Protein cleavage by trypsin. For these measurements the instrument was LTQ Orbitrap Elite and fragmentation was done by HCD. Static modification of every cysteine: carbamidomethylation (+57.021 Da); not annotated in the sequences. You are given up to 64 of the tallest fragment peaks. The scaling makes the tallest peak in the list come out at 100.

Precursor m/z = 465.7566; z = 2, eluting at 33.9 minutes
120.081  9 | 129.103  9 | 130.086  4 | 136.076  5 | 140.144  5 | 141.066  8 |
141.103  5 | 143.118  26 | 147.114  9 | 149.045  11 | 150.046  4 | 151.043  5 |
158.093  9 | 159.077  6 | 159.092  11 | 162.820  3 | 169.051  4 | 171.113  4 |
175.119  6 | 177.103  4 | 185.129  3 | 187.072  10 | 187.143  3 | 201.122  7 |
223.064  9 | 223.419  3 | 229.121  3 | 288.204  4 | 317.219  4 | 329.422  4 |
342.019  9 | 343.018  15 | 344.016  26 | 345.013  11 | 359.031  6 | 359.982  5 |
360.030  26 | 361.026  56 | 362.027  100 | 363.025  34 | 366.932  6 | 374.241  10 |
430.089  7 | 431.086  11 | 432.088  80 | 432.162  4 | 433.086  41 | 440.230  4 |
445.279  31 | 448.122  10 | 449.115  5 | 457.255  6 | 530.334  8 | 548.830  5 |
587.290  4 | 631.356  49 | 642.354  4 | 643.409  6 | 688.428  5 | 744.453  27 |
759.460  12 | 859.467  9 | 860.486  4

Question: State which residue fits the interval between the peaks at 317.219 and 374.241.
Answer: The gap comes to 57.022. The residue that fits is glycine (G), residue mass 57.021.

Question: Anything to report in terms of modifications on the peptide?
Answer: No modifications to list.

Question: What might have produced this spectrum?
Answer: {"ADIWAGGLK": "99%"}

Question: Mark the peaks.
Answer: 129.10 is y1-H2O, 130.09 is y1-NH3, 147.11 is y1, 159.08 is a2, 159.09 is Imm-W, 187.07 is b2, 317.22 is y3, 374.24 is y4, 445.28 is y5, 631.36 is y6, 859.47 is y8